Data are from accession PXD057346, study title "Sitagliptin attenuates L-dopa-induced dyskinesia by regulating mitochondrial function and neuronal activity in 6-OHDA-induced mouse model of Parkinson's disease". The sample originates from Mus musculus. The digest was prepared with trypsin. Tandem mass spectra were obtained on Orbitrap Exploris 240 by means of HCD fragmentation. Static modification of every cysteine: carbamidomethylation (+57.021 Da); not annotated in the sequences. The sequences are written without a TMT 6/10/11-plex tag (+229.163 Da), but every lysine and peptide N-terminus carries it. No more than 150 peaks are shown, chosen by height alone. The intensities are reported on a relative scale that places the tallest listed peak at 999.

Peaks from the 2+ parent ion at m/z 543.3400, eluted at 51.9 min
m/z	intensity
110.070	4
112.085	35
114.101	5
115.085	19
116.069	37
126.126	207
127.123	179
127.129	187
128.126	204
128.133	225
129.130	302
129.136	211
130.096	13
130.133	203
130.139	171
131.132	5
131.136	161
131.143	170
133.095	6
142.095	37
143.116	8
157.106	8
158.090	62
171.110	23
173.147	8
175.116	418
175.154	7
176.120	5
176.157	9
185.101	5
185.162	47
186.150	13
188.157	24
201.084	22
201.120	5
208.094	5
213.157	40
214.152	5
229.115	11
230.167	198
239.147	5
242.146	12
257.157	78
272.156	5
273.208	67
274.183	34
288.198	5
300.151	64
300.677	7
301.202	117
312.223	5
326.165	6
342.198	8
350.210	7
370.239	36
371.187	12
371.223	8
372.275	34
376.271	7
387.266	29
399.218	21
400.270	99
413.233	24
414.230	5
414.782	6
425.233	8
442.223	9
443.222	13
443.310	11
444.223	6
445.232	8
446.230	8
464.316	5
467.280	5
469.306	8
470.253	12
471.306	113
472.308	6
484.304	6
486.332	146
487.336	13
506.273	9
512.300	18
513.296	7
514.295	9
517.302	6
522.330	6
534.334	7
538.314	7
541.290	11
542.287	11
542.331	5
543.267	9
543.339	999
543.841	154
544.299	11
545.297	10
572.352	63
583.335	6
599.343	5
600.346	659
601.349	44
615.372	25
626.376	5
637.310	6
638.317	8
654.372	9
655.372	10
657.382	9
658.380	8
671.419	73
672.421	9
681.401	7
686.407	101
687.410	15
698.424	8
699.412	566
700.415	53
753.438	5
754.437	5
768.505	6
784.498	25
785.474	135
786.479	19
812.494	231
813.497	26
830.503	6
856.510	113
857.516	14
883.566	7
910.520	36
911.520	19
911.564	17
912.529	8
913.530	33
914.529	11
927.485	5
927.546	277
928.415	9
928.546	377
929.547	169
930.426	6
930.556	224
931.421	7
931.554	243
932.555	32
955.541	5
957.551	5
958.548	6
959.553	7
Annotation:
175.116	y1 +R
274.183	y2 +V
387.266	y3 +L
486.332	y4 +V
615.372	y5 +E
686.407	y6 +A
785.474	y7 +V
301.202	b1 +A
400.270	b2 +V
471.306	b3 +A
600.346	b4 +E
699.412	b5 +V
812.494	b6 +L
911.564	b7 +V
157.106	y1-H2O
158.090	y1-NH3
257.157	y2-NH3
370.239	y3-NH3
469.306	y4-NH3
681.401	b5-H2O
273.208	a1
372.275	a2
443.310	a3
572.352	a4
671.419	a5
784.498	a6
883.566	a7
534.334	precursor-H2O++
543.339	precursor++
143.116	internal VA-CO
171.110	internal VA
185.162	internal VL-CO
201.084	internal AE
201.120	internal EV-CO
213.157	internal VL
229.115	internal EV
300.151	internal VAE
312.223	internal VLV
342.198	internal EVL
399.218	internal VAEV
413.233	internal AEVL
112.085	immonium R-NH3
230.167	intact tag
126.126	reporter ion
127.123	reporter ion
127.129	reporter ion
128.126	reporter ion
128.133	reporter ion
129.130	reporter ion
129.136	reporter ion
130.133	reporter ion
130.139	reporter ion
131.132	reporter ion
131.136	reporter ion
131.143	reporter ion
176.120	y1 iso1
472.308	b3 iso1
487.336	y4 iso1
543.841	precursor++ iso1
601.349	b4 iso1
672.421	a5 iso1
687.410	y6 iso1
700.415	b5 iso1
786.479	y7 iso1
813.497	b6 iso1
Top hit: AVAEVLVR
Confidence: 99%
Theoretical neutral mass: 1084.6807 Da | Precursor error: -14.1 ppm | Intensity explained: 77% | Backbone bonds with an ion: 7 of 7 | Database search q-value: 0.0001 | Source protein: Endophilin-A2 (Sh3gl1, Q62419) | Organism: Mus musculus | Residues the ladder does not order: none